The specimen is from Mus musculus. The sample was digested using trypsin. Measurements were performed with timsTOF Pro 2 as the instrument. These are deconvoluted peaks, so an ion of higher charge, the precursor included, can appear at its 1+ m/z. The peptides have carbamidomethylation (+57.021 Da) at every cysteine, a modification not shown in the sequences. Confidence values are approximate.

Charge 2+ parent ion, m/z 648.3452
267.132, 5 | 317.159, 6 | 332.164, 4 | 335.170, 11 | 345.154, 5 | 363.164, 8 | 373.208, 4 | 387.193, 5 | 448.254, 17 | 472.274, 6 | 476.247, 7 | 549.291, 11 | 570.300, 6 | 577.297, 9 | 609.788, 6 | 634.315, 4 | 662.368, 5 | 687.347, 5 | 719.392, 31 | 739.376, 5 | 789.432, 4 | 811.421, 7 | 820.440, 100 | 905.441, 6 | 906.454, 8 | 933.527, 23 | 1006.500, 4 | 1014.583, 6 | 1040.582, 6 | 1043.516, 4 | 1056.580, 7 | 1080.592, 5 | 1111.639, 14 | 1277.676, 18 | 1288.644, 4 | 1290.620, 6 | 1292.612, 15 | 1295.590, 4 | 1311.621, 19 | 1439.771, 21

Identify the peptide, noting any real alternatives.
1. AGSFITGIDVTSK	very strong

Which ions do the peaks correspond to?
335.170: a4, 345.154: b4-H2O, 363.164: b4, 448.254: a5, 476.247: b5, 549.291: y5, 577.297: b6, 634.315: b7, 662.368: y6, 719.392: y7, 820.440: y8, 933.527: y9, 1080.592: y10